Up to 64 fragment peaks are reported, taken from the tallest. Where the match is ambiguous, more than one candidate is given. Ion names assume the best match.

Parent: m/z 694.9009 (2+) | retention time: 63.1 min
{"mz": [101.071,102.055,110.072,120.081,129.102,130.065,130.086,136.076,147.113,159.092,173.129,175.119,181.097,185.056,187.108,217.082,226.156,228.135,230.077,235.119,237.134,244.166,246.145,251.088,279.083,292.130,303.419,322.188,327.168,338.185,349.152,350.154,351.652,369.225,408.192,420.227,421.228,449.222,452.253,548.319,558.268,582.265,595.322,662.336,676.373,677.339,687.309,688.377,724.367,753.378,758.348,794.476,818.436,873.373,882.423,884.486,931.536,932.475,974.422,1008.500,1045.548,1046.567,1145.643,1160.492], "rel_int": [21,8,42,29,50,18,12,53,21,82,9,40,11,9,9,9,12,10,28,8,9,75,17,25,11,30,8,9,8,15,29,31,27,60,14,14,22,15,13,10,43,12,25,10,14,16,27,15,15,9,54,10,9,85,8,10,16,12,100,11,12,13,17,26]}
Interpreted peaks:
  147.113 y1
  244.166 y2
  794.476 y8
  931.536 y9
  187.108 b2
  595.322 b6
  1046.567 b11
  1145.643 b12
  129.102 y1-H2O
  130.086 y1-NH3
  226.156 y2-H2O
  327.168 b4-H2O
  676.373 b7-H2O
  110.072 Imm-H
Ranking: {"SVASIHVPSPAVPK": "good, 90%"}
PTMs: none
Formula: C63H105N17O18
Calculated monoisotopic mass: 1387.7823 Da
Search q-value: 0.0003
Residues whose order the peaks leave open: S1-V2, A3-I5, V7-A11

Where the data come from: Sample species: Homo sapiens. The study examines how H3.3K27M oncohistones drive CREB5/ID1 expression to sustain stem-like states in diffuse intrinsic pontine glioma (DIPG) cells, and how CREB5 works with the chromatin remodeler BRG1. This dataset is an anti-Flag immunoprecipitation mass spectrometry experiment in DIPG cells, comparing a Flag-tagged bait with an empty vector control. The sample: material: cells; extract: anti-Flag immunoprecipitation. Digestion of the proteins employed trypsin. Fragmentation by HCD; spectra measured on Q Exactive HF.